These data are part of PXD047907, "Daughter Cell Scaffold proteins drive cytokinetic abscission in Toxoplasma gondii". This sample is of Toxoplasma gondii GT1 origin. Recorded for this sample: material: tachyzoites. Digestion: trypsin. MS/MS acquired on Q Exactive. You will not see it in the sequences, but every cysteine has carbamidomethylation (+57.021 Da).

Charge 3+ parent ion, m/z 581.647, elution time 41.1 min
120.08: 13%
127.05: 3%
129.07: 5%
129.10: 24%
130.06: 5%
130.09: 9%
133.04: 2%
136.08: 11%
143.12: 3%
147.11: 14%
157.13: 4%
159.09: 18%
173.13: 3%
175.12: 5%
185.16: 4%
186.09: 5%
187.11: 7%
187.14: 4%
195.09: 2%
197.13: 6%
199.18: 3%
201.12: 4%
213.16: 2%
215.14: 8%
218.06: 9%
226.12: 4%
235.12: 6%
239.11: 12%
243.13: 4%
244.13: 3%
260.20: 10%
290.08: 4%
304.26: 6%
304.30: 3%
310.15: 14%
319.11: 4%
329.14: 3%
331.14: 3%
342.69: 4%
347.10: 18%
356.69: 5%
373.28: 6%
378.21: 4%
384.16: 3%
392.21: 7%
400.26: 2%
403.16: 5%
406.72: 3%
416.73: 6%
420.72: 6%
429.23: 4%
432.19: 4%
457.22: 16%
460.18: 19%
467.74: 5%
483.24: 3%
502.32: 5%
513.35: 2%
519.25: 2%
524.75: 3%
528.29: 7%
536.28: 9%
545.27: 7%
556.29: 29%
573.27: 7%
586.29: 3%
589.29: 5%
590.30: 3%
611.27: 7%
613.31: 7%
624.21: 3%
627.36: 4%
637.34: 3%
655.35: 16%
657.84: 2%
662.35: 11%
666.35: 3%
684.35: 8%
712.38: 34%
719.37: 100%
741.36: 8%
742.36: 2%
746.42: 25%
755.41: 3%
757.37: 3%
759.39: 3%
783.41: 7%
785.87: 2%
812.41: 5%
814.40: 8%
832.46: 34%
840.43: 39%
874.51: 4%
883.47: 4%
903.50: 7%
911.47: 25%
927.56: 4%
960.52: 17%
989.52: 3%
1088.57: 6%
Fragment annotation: 147.11 [y1], 260.20 [y2], 373.28 [y3], 187.14 [y3 2+], 502.32 [y4], 662.35 [y5], 719.37 [y6], 832.46 [y7], 416.73 [y7 2+], 960.52 [y9], 1088.57 [y11], 239.11 [b2], 310.15 [b3], 457.22 [b4], 556.29 [b5], 655.35 [b6], 712.38 [b7], 356.69 [b7 2+], 783.41 [b8], 392.21 [b8 2+], 840.43 [b9], 420.72 [b9 2+], 911.47 [b10], 129.10 [y1-H2O], 130.09 [y1-NH3], 536.28 [y11-NH3 2+], 637.34 [b6-H2O], 528.29 [a5], 627.36 [a6], 883.47 [a10], 129.07 [int. GA], 186.09 [int. GAG], 215.14 [int. EL-CO], 218.06 [int. GC], 243.13 [int. EL], 290.08 [int. CE], 331.14 [int. LGC], 347.10 [int. GCE], 403.16 [int. CEL], 460.18 [int. LGCE], 120.08 [imm(F)], 133.04 [imm(C(cam))]
Suggested sequence: THAFVVGAGALGCELLK
Match confidence: confident, 99%
PTMs: only the fixed ones
Theoretical neutral mass: 1741.9185 Da
Backbone bonds with an ion: 15 of 16
Species: Toxoplasma gondii